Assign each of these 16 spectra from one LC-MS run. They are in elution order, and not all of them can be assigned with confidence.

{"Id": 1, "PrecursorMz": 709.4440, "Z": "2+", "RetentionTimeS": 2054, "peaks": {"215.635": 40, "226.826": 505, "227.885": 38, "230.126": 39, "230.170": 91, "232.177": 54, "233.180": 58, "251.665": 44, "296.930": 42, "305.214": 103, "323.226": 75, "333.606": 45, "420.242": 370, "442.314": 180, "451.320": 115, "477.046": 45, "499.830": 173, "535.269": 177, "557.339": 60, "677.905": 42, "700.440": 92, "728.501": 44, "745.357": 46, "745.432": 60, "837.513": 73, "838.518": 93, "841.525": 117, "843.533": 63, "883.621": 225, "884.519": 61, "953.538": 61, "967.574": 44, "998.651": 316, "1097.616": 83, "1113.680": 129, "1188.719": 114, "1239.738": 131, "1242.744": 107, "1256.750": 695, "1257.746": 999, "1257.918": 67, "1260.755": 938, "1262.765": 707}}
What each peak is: no assignments
Peptide matches: no peptide assigned

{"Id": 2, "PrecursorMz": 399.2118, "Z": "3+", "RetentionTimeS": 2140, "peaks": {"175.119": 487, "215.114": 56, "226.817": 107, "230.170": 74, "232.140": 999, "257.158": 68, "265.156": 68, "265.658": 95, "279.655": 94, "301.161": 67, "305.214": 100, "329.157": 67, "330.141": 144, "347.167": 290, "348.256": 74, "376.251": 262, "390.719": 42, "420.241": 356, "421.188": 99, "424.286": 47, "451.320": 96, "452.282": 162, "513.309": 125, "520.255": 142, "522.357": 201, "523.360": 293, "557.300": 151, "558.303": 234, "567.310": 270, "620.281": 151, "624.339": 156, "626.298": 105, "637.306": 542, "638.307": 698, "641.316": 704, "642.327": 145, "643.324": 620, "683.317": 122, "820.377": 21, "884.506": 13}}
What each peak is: 175.119 [y(1)] | 421.188 [y(3)] | 520.255 [y(4)] | 683.317 [y(5)] | 820.377 [y(6)] | 376.251 [b(1)] | 513.309 [b(2)] | 257.158 [b(2)++] | 348.256 [a(1)] | 305.214 [intact tag]
Peptide matches:
* [TMTpro]-AHYVMDR, 80%

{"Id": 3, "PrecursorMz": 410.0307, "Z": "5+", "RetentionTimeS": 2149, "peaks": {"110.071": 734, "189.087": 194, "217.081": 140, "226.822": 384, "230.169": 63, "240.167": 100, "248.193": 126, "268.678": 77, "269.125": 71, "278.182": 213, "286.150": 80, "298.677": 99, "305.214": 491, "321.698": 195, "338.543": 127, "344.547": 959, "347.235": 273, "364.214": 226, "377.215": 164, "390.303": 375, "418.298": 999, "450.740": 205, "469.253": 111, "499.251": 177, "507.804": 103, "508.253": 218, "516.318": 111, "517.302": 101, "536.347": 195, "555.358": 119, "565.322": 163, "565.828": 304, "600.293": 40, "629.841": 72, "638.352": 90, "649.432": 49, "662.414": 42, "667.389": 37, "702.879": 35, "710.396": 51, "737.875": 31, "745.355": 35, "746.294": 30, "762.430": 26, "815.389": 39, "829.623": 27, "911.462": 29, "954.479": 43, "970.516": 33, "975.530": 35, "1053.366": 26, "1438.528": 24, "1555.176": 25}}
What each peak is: no assignments
Peptide matches: unidentified

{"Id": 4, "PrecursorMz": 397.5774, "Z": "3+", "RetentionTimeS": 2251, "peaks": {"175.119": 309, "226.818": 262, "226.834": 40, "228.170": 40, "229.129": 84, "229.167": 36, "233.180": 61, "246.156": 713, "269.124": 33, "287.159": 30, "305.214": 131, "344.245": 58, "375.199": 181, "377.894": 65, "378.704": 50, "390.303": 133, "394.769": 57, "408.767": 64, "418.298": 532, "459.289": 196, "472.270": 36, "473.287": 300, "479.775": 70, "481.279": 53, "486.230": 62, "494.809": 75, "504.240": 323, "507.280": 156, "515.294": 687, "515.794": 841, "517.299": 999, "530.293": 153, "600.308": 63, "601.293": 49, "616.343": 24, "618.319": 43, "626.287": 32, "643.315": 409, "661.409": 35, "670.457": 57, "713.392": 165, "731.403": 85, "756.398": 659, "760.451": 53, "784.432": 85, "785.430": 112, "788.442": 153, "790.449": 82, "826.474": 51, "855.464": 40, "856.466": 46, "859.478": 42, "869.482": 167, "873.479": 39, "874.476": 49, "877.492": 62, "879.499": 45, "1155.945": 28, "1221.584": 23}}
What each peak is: 175.119 [y(1)] | 246.156 [y(2)] | 375.199 [y(3)] | 504.240 [y(4)] | 418.298 [b(1)] | 344.245 [b(3)++] | 408.767 [b(4)++] | 473.287 [b(5)++] | 229.129 [y(2)-NH3] | 486.230 [y(4)-H2O] | 643.315 [y(5)-NH3] | 756.398 [y(6)-NH3] | 378.704 [y(6)-NH3++] | 670.457 [b(3)-NH3] | 390.303 [a(1)] | 305.214 [intact tag]
Peptide matches:
* [TMTpro]-IIREEAR, 85%

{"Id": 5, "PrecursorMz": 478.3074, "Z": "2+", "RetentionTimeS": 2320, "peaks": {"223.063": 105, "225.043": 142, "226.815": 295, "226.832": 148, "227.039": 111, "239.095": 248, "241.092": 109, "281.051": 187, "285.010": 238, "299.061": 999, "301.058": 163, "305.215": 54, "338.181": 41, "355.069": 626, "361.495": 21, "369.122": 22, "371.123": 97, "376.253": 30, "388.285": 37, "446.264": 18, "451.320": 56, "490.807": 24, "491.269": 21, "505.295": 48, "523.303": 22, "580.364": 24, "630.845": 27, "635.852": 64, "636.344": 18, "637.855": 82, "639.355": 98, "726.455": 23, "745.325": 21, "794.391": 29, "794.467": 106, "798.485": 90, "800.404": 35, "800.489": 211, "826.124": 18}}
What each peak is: no assignments
Peptide matches: no reliable match

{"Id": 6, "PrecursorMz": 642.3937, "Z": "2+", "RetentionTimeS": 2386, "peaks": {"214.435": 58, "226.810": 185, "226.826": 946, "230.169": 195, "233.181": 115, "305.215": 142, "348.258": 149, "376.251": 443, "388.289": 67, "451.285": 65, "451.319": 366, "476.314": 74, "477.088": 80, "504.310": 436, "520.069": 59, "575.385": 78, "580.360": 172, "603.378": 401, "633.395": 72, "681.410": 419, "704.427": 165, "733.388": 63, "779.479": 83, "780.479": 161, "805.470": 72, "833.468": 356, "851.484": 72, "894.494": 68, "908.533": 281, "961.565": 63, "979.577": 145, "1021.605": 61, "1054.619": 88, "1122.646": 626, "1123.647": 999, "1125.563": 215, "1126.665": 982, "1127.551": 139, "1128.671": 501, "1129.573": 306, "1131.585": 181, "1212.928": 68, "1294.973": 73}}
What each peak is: 451.319 [y(1)] | 580.360 [y(2)] | 908.533 [y(6)] | 376.251 [b(1)] | 633.395 [b(4)] | 704.427 [b(5)] | 833.468 [b(6)] | 348.258 [a(1)] | 805.470 [a(6)] | 305.215 [intact tag]
Peptide matches:
* [TMTpro]-AVASAEK[TMTpro], 35%

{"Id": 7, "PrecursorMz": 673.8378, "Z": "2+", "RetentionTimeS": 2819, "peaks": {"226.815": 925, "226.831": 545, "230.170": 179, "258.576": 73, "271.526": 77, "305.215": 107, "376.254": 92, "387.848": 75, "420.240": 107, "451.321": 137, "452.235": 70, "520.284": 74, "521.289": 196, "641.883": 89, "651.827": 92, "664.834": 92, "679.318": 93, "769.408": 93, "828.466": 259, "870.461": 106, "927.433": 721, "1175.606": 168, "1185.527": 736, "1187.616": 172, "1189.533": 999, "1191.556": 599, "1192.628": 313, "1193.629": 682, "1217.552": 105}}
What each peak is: 679.318 [y(6)] | 927.433 [y(8)] | 420.240 [b(1)] | 521.289 [b(2)] | 769.408 [b(4)] | 870.461 [b(5)] | 664.834 [prec-H2O++] | 305.215 [intact tag]
Peptide matches:
* [TMTpro]-DTFTTMNGR, 80%

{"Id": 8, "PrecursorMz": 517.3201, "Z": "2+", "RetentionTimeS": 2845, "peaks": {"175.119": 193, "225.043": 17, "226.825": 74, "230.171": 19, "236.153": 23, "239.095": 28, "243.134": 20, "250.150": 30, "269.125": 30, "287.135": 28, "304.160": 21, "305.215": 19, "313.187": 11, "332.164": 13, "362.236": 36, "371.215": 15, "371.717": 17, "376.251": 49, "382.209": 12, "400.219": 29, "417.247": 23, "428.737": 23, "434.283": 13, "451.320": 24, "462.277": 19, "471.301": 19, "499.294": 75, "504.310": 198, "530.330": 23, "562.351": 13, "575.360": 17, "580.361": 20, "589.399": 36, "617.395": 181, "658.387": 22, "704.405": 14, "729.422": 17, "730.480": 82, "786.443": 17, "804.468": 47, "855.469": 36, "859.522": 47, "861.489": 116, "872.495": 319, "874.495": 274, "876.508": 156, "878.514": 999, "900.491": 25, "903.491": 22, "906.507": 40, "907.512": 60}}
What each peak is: 175.119 [y(1)] | 304.160 [y(2)] | 417.247 [y(3)] | 658.387 [y(6)] | 376.251 [b(1)] | 617.395 [b(4)] | 730.480 [b(5)] | 859.522 [b(6)] | 287.135 [y(2)-NH3] | 400.219 [y(3)-NH3] | 589.399 [a(4)] | 305.215 [intact tag]
Peptide matches:
* [TMTpro]-ALGALER, 45%

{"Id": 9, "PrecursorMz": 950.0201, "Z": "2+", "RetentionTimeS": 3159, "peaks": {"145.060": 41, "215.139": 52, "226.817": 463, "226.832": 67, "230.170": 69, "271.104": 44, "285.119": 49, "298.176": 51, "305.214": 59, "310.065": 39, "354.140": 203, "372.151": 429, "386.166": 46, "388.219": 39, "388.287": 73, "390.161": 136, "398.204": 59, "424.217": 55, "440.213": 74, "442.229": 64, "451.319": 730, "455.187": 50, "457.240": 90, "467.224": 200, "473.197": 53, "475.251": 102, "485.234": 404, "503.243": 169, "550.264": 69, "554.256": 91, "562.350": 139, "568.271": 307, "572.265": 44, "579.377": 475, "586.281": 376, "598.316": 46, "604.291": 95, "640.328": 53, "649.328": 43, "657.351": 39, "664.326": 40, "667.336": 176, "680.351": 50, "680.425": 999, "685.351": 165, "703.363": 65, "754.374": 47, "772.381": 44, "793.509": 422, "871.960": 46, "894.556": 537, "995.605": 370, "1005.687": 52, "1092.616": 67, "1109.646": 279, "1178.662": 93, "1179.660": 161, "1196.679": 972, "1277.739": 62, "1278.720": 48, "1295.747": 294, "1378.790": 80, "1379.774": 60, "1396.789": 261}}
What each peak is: no assignments
Peptide matches: unidentified

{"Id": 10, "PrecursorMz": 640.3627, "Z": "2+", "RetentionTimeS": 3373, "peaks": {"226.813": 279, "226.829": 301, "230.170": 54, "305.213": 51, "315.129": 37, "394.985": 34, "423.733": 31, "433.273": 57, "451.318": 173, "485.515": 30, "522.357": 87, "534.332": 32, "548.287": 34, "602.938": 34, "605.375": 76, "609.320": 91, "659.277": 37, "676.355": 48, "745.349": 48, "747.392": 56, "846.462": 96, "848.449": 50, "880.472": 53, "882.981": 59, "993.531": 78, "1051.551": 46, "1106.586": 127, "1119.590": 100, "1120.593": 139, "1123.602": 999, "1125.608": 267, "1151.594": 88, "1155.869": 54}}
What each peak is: no assignments
Peptide matches: no reliable match

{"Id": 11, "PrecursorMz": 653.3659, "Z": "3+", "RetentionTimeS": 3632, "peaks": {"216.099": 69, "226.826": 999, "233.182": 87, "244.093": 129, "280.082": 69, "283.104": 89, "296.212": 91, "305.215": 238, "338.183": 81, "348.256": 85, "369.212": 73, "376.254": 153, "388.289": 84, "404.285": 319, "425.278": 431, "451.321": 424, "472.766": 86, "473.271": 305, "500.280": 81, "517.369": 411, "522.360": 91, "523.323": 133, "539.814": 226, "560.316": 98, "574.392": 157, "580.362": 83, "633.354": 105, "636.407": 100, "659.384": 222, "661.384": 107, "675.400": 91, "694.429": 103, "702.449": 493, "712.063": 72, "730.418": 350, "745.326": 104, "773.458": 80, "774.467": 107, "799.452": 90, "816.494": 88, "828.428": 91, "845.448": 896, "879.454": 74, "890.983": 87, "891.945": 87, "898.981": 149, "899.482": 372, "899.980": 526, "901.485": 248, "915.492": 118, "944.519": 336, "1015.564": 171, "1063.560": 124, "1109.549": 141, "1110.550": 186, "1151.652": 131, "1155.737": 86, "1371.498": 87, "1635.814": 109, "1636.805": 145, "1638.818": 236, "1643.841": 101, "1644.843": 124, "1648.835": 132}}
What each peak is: 451.321 [y(1)] | 580.362 [y(2)] | 425.278 [y(4)++] | 539.814 [y(6)++] | 376.254 [b(1)] | 523.323 [b(2)] | 636.407 [b(3)] | 1109.549 [b(7)] | 348.256 [a(1)] | 305.215 [intact tag] | 1110.550 [b(7) isotope]
Peptide matches:
* [TMTpro]-AFIEDNDLREK[TMTpro], 90%

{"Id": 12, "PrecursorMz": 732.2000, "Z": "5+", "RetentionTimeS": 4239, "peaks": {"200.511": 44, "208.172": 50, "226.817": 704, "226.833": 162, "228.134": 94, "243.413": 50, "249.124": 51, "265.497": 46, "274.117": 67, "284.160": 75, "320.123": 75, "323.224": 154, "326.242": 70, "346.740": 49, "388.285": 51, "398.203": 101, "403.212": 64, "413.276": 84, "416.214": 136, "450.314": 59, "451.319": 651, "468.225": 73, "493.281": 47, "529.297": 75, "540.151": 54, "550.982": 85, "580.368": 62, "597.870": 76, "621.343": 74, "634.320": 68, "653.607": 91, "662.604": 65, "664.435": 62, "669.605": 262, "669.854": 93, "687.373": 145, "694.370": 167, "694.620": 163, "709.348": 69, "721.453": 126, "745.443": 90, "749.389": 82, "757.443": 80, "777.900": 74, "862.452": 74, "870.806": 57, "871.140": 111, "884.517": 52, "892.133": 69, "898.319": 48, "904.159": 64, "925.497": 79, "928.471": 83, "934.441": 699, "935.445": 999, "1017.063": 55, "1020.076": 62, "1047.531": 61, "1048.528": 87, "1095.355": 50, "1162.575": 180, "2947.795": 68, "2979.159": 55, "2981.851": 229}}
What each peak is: no assignments
Peptide matches: no reliable match

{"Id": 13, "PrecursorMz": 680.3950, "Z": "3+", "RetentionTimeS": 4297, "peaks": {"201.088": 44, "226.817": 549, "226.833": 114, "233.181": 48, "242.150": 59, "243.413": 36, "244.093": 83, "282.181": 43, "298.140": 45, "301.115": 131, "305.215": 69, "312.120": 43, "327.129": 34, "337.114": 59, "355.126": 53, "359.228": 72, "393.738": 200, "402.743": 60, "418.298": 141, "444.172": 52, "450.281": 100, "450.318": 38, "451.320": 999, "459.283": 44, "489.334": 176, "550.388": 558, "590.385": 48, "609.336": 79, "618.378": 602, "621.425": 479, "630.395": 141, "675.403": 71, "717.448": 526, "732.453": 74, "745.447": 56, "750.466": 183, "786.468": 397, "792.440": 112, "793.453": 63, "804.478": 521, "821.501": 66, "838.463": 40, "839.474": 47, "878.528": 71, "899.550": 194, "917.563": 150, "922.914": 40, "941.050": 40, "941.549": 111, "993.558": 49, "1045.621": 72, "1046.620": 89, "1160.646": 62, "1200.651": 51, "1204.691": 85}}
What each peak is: no assignments
Peptide matches: unknown

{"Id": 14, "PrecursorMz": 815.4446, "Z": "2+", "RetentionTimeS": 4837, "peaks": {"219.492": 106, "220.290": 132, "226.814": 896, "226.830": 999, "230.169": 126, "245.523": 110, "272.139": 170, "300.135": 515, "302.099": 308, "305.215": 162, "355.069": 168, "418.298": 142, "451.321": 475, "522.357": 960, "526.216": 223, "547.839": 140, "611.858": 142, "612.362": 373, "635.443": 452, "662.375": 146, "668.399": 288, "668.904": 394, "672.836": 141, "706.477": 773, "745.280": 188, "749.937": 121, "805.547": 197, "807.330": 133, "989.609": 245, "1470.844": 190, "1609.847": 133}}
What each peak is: no assignments
Peptide matches: no confident match

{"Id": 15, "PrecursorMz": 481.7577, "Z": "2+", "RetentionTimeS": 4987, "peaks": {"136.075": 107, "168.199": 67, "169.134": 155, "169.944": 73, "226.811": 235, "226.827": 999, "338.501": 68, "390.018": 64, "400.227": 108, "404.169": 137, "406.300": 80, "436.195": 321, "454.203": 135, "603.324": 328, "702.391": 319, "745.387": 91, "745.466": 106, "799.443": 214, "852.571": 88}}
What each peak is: no assignments
Peptide matches: unknown

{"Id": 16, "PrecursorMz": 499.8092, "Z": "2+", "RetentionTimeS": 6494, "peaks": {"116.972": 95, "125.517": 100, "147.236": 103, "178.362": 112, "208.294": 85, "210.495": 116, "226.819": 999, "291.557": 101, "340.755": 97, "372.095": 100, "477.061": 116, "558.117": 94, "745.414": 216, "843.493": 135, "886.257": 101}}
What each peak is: no assignments
Peptide matches: not identified

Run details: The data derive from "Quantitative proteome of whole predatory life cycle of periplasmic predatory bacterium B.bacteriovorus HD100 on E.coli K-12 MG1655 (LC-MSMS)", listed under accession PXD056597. Organism of origin: Bdellovibrio bacteriovorus HD100. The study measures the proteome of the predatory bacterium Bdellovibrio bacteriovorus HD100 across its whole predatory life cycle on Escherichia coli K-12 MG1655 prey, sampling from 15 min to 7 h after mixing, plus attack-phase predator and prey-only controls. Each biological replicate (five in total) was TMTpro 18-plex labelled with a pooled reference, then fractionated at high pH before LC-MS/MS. Experimental condition: strain: HD100 and K-12 MG1655; material: cell pellet; genotype: wild type; medium: Ca/HEPES buffer. The digesting enzyme was trypsin. MS instrument: Orbitrap Fusion Lumos.